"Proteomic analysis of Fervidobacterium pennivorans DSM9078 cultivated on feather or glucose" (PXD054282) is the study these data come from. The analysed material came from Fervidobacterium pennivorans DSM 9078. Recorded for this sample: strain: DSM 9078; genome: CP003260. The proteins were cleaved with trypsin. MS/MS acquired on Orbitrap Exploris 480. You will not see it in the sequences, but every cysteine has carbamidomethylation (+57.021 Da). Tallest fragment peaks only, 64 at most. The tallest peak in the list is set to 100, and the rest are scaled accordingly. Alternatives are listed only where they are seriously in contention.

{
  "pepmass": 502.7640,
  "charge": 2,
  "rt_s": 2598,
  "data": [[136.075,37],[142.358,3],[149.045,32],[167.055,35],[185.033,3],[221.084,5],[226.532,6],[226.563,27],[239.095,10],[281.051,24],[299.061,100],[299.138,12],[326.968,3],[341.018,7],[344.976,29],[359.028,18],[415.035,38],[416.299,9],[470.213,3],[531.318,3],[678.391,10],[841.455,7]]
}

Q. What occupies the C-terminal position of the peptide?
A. Lysine, written K.

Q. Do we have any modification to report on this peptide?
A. No.

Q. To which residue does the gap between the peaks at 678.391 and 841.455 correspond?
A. Observed difference: 163.064. Matching residue: tyrosine (Y). Residue mass: 163.063.

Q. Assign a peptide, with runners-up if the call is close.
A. YYFDLRK, probability 99%

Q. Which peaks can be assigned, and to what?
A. y3 (416.299), y4 (531.318), y5 (678.391), y6 (841.455), a2 (299.138), immonium Y (136.075)

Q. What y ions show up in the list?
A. y3, y4, y5 and y6.